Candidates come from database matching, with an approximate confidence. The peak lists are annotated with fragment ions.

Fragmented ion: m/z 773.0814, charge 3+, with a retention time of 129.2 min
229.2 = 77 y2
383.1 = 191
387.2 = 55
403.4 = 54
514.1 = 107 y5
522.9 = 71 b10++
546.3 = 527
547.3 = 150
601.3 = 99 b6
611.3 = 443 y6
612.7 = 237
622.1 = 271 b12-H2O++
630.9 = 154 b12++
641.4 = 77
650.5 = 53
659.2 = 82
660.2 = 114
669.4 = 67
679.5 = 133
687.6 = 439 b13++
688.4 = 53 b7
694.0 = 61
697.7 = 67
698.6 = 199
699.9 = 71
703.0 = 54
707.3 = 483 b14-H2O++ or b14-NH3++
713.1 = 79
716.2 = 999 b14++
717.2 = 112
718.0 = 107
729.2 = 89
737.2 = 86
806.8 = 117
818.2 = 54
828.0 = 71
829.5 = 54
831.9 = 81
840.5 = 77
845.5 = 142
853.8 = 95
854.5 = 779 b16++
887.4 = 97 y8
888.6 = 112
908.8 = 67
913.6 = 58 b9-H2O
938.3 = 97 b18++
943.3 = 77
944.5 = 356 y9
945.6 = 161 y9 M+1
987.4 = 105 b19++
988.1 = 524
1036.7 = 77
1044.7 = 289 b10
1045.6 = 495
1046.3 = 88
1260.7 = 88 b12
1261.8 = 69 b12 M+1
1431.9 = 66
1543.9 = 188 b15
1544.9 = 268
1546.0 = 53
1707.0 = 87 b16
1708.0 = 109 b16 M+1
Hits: {"DATTVLSRSISELGIYPAVDPL": "99%"}
Modified residues: none; Elemental formula: C103H169N25O35; Precursor mass error: +0.5 ppm; Share of listed intensity explained: 52%; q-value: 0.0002; Protein match: ATP synthase subunit beta, mitochondrial (atp2, P22068)

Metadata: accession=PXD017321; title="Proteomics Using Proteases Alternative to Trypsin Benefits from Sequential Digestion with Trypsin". The sample was taken from Schizosaccharomyces pombe OY26. The sample: strain: oy26; material: whole cell lysate; extract: in-gel digest with AspN. Digestion was done with Asp-N. How were the spectra acquired? On LTQ Orbitrap Elite, using CID. Fragment tolerance: 0.5 m/z.